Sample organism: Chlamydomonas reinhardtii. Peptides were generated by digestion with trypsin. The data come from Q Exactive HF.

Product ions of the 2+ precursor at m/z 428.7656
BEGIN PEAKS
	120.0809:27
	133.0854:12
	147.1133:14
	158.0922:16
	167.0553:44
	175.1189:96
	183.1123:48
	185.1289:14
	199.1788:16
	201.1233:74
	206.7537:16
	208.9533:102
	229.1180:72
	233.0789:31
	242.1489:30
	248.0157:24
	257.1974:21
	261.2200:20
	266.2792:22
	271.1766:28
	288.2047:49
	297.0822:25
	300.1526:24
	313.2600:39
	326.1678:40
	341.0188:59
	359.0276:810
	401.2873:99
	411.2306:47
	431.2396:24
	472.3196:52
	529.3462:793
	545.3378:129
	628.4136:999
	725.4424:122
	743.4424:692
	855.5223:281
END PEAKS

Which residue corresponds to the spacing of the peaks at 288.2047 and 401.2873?
Observed 113.0826, residue mass 113.0841, matched to leucine or isoleucine (L/I).

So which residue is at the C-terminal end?
R, arginine.

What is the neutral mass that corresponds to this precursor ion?
A neutral mass of 855.517 Da follows from (m/z − 1.00728) × 2.

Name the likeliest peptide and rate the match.
#1 LDVGALLR (prob. 99%)

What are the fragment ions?
175.1189  y1
288.2047  y2
401.2873  y3
472.3196  y4
529.3462  y5
628.4136  y6
743.4424  y7
229.1180  b2
158.0922  y1-NH3
271.1766  y2-NH3
201.1233  a2
185.1289  AL internal
242.1489  GAL internal

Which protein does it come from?
PUA domain-containing protein (CHLRE_16g649400v5, A0A2K3CSS2), residues 329 to 336.

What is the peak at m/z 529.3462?
At m/z 529.3462 the ion is y5, which denotes the last 5 residues (GALLR), charge 1+.

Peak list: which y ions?
y1, y2, y3, y4, y5, y6 and y7.